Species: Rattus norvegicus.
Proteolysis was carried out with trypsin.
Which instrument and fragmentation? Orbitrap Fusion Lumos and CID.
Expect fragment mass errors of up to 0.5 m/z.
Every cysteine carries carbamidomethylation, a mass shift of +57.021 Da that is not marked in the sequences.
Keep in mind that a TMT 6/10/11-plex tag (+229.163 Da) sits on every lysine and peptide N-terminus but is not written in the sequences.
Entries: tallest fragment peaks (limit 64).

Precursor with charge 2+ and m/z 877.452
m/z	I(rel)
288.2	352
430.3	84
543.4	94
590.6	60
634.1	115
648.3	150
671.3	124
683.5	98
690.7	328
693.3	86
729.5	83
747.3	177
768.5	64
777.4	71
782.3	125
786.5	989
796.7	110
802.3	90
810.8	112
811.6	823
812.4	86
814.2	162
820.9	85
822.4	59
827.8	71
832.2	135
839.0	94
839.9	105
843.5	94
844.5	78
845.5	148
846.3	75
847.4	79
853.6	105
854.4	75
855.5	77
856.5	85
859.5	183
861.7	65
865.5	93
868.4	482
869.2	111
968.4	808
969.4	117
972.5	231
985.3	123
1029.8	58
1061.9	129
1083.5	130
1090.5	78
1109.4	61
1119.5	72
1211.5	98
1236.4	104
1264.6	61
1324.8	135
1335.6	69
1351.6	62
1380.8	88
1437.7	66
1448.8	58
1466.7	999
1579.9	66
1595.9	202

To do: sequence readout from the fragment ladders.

The precursor appears at m/z 877.452 with charge 2+; its neutral mass is 1752.889 Da.

y ions: C-terminus first, starting mass water plus a proton (19.018):
y2 288.2: +269.2 = possibly L/I + R
y 782.3: +494.1 = possibly H + K(+229.16)
y 968.4: +186.1 = possibly W, or A + D, or E + G, or S + V
y 1083.5: +115.1 = D
y 1211.5: +128.0 = Q
y 1324.8: +113.3 = L/I
y 1437.7: +112.9 = L/I
Last y ion to whole peptide (MH+): 316.2 = S with the terminal +229.16

We read the b series from the N-terminus, starting from a proton (1.007):
b2 430.3: +429.3 = possibly A + E, or L/I + S, or T + V, after taking off the terminal +229.16
b3 543.4: +113.1 = L/I
b4 671.3: +127.9 = Q
b5 786.5: +115.2 = D
b6 843.5: +57.0 = G
b7 972.5: +129.0 = E
b8 1119.5: +147.0 = F
b10 1351.6: +232.1 = possibly M + T
b11 1466.7: +115.1 = D
b12 1579.9: +113.2 = L/I
Taking water and the last b ion from MH+ leaves 156.0 = R

From these steps alone: SLLQDGEF{232.1}DLR. Each L may be isoleucine.

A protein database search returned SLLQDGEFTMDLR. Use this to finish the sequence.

232.1 Da is TM, whose residues add up to 232.088.
The peptide's calculated mass is 1752.892 Da.

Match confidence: 99%
Explained peaks: 288.2 y2; 430.3 b2; 543.4 b3; 671.3 b4; 768.5 b5-H2O; 782.3 y6; 786.5 b5; 843.5 b6; 868.4 p-H2O++; 968.4 y8; 969.4 y8 iso1; 972.5 b7; 1083.5 y9; 1119.5 b8; 1211.5 y10; 1324.8 y11; 1351.6 b10; 1437.7 y12; 1448.8 b11-H2O; 1466.7 b11; 1579.9 b12